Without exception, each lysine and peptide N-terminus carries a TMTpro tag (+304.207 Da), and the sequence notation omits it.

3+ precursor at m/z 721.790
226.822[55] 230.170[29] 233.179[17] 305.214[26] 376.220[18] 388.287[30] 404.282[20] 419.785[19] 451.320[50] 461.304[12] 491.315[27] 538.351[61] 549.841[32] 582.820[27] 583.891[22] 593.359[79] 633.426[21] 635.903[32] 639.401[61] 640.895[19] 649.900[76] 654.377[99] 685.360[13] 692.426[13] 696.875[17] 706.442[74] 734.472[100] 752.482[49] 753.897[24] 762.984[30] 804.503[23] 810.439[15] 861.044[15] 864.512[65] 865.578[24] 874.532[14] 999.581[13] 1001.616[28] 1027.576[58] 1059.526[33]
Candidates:
#1 KTPYSILLTSK, firm
Mods: only the fixed ones
Formula: C82[13C]21H174N16[15N]6O26
Calculated monoisotopic mass: 2162.3496 Da
Explained intensity: 49%
Source protein: Cyclic nucleotide-binding domain-containing protein (Bd3374, Q6MI06)
Location: 233-243
Organism: Bdellovibrio bacteriovorus
Peaks accounted for:
305.214  intact tag
419.785  b2(2+)
451.320  y1
538.351  y2
549.841  b4(2+)
593.359  b5(2+)
639.401  y3
640.895  b6-H2O(2+)
649.900  b6(2+)
706.442  b7(2+)
734.472  y4-H2O
752.482  y4
762.984  b8(2+)
804.503  b9-H2O(2+)

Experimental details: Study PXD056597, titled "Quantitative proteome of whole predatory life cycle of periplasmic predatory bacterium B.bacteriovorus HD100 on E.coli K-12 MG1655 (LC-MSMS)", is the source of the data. Sample organism: Bdellovibrio bacteriovorus HD100. Sample details: strain: HD100 and K-12 MG1655; material: cell pellet; genotype: wild type; medium: Ca/HEPES buffer. Protein digestion was performed with trypsin. Data were collected on Orbitrap Fusion Lumos.